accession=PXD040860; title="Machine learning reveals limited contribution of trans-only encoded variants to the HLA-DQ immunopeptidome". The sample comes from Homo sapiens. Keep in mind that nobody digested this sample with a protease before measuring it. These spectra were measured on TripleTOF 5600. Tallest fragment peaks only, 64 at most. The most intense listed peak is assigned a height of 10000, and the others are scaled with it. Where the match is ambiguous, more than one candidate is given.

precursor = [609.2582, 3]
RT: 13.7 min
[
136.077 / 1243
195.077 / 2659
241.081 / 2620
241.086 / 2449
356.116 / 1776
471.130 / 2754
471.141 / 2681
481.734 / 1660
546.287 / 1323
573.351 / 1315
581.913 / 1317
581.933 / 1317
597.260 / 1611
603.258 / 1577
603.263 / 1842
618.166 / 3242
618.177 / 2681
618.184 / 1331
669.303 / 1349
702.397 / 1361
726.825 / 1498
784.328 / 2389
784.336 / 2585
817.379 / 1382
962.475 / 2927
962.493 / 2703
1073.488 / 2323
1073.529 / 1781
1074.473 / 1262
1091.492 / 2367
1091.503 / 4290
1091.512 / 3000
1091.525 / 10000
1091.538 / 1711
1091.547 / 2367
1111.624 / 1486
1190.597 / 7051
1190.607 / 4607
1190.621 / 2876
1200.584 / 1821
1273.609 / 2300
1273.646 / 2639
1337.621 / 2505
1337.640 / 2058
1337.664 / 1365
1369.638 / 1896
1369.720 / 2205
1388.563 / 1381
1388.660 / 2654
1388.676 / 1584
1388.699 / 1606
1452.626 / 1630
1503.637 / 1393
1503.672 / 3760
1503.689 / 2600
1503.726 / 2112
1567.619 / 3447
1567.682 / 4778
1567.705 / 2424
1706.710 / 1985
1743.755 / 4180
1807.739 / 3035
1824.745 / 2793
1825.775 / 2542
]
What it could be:
1) EEDDM(+15.99)VEMEEERLR (confidence 0.99)
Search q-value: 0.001
Organism: Homo sapiens
Residues whose order the peaks leave open: M8-E9, E11-R14
Annotation: b2-H2O+ 241.081, b4-H2O+ 471.141, y7++ 481.734, y4+ 573.351, precursor-H2O+++ 603.258, b5-H2O+ 618.166, y10++ 669.303, y5+ 702.397, y11++ 726.825, y12++ 784.336, y7+ 962.475, y8-H2O+ 1073.488, y8-NH3+ 1074.473, y8+ 1091.512, y9+ 1190.597, y10+ 1337.621, y11+ 1452.626, y12-CH4SO+ 1503.672, y12+ 1567.682